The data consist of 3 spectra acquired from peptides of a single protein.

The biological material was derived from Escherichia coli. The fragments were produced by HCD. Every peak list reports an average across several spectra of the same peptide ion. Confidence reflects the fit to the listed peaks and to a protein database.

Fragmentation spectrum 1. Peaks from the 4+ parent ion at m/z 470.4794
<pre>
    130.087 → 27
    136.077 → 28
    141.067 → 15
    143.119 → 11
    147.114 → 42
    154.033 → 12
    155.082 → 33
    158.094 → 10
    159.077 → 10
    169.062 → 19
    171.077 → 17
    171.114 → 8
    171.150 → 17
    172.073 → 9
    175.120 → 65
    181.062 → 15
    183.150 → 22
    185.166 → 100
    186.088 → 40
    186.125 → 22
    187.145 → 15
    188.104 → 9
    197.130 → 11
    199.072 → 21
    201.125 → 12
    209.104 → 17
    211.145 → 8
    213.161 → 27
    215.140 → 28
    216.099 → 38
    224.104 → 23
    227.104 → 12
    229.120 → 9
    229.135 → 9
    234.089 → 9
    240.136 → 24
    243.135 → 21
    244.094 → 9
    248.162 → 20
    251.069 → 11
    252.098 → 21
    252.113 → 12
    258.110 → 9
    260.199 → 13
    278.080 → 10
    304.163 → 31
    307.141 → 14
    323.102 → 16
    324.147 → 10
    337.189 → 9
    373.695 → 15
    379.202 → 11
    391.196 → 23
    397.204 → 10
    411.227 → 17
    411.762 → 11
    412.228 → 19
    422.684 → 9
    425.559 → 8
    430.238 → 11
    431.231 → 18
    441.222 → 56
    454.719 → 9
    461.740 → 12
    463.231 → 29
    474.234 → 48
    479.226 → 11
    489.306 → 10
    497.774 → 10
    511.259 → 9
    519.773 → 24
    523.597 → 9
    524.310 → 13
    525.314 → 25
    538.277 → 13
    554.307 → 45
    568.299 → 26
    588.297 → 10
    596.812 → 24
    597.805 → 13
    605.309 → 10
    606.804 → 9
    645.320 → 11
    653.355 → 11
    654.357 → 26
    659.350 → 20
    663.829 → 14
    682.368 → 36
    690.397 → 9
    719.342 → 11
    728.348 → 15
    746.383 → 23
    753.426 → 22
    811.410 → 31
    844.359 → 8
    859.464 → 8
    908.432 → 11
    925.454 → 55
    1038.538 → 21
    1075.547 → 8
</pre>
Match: IVLENHTDISGKT(+79.97)SER (0.85); IVLENHTDISGKTS(+79.97)ER (0.10)
Localization is not certain.
Ions assigned (best match): y1-NH3 at 158.09, y1 at 175.12, a2 at 185.17, b2 at 213.16, y2 at 304.16, y7-H3PO4++ at 373.70, y3 at 391.20, y7++ at 422.68, y8-H3PO4++ at 430.24, b8++ at 461.74, y4-H3PO4 at 474.23, y8++ at 479.23, y10-H3PO4++ at 538.28, y11-H3PO4++ at 606.80, b12++ at 654.36, y6-H3PO4 at 659.35, y12-H3PO4++ at 663.83, y13-H3PO4++ at 728.35, y7-H3PO4 at 746.38, y7 at 844.36, y8-H3PO4 at 859.46, y10-H3PO4 at 1075.55

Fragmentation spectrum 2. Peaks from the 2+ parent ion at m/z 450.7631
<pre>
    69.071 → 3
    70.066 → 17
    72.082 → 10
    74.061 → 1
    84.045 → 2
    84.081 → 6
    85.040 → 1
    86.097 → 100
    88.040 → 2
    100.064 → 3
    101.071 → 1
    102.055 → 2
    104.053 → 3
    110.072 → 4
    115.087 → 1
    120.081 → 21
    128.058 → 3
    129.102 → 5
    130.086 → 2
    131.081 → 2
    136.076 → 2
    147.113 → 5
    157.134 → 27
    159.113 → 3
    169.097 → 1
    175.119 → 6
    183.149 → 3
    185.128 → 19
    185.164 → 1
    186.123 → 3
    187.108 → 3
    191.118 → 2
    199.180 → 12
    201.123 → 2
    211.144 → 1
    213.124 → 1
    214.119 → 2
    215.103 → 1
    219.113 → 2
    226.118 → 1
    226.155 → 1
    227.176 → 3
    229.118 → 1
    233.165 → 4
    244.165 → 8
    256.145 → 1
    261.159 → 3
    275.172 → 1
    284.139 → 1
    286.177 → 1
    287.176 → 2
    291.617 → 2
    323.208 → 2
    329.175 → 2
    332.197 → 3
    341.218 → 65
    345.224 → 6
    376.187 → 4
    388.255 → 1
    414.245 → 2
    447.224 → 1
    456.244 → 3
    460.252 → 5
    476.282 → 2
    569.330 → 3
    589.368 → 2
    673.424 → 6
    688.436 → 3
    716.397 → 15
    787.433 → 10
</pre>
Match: IAFLDPPK (0.99)
Ions assigned: imm(P) at 70.07, imm(K-NH3) at 84.08, imm(L/I) at 86.10, imm(D) at 88.04, imm(F) at 120.08, y1-H2O at 129.10, y1-NH3 at 130.09, y1 at 147.11, a2 at 157.13, b2 at 185.13, int AF-CO at 191.12, int LD-CO at 201.12, int AF at 219.11, y2-H2O at 226.16, int LD at 229.12, int FL-CO at 233.17, y2 at 244.17, int FL at 261.16, y3-H2O at 323.21, b3 at 332.20, y3 at 341.22, int FLD at 376.19, int AFLD at 447.22, y4 at 456.24, y5 at 569.33, y6 at 716.40, y7 at 787.43

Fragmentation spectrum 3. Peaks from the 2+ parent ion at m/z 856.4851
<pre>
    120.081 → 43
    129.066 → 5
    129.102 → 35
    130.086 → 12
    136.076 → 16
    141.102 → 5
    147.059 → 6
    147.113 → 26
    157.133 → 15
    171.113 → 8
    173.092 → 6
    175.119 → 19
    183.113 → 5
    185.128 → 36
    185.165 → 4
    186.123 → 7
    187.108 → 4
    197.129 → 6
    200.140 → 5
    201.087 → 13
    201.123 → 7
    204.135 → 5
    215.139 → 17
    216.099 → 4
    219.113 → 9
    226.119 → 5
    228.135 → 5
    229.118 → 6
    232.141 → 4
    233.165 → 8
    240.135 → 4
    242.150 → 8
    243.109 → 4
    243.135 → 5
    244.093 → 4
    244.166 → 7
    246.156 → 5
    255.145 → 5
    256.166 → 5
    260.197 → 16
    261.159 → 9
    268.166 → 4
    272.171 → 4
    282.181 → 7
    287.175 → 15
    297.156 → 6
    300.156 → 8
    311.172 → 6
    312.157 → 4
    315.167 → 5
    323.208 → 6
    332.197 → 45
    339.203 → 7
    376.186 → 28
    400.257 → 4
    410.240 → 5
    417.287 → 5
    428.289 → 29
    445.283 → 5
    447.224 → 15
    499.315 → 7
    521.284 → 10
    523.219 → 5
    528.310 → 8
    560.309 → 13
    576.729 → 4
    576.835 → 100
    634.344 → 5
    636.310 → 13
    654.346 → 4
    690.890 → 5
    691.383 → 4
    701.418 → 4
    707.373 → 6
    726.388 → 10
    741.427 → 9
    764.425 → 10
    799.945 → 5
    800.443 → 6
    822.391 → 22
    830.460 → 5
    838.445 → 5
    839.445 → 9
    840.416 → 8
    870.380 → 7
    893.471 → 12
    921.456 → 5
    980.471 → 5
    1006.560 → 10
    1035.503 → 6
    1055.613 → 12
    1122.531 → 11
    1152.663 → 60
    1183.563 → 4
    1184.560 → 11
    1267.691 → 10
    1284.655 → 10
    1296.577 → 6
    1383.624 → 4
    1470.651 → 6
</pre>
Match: IAFLDPPKETTAPALK (0.99)
Ions assigned: imm(F) at 120.08, y1-H2O at 129.10, y1-NH3 at 130.09, y1 at 147.11, a2 at 157.13, int TA at 173.09, b2 at 185.13, int LD-CO at 201.12, int AF at 219.11, int LD at 229.12, int FL-CO at 233.17, int APA at 240.14, y2 at 260.20, int FL at 261.16, int PAL at 282.18, int PPK at 323.21, b3 at 332.20, int FLD at 376.19, a4 at 417.29, y4 at 428.29, b4 at 445.28, int AFLD at 447.22, y10++ at 528.31, b5 at 560.31, y11++ at 576.84, y12++ at 634.34, int PPKETT at 654.35, y13++ at 690.89, y13++ 13C at 691.38, y7 at 701.42, y14++ at 764.43, y15++ at 799.95, y15++ 13C at 800.44, y8 at 830.46, y10 at 1055.61, y11 at 1152.66, y12 at 1267.69

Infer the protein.
Magnesium-transporting ATPase, P-type 1 (mgtA, P0ABB8).

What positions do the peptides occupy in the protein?
IVLENHTDISGKTSER (383-398), IAFLDPPK (541-548), IAFLDPPKETTAPALK (541-556).

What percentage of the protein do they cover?
Covered: 32 of 898 residues = 4%.